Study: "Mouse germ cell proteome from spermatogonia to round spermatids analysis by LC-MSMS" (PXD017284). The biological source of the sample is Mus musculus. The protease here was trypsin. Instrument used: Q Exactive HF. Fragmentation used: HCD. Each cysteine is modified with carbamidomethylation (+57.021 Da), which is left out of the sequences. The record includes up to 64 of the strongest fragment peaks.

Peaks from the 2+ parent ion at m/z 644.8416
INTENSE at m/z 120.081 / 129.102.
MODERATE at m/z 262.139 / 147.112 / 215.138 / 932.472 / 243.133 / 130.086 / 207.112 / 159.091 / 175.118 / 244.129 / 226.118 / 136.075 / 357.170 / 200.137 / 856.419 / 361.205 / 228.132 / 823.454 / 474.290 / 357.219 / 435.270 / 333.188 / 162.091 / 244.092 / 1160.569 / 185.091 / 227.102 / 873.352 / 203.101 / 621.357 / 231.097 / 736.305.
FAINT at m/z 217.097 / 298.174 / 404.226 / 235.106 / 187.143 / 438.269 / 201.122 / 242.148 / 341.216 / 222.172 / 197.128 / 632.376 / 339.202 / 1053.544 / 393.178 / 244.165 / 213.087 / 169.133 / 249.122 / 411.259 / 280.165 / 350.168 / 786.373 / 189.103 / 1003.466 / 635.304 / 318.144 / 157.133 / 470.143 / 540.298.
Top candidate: KDLPSLLEMDK, probability 99%
PTMs: none | Chemical formula: C56H97N13O19S | Precursor mass error: -4.5 ppm | Share of listed intensity explained: 31% | Bond coverage: 6 of 10 | Species: Mus musculus
Fragment ions: 129.10 y1-H2O, 130.09 y1-NH3, 147.11 y1, 226.12 b2-H2O, 227.10 b2-NH3, 244.13 b2, 262.14 y2, 280.17 internal LPS-H2O, 298.17 internal LPS, 339.20 b3-H2O, 393.18 y3, 411.26 internal LPSL, 540.30 internal PSLLE, 635.30 y5, 932.47 y8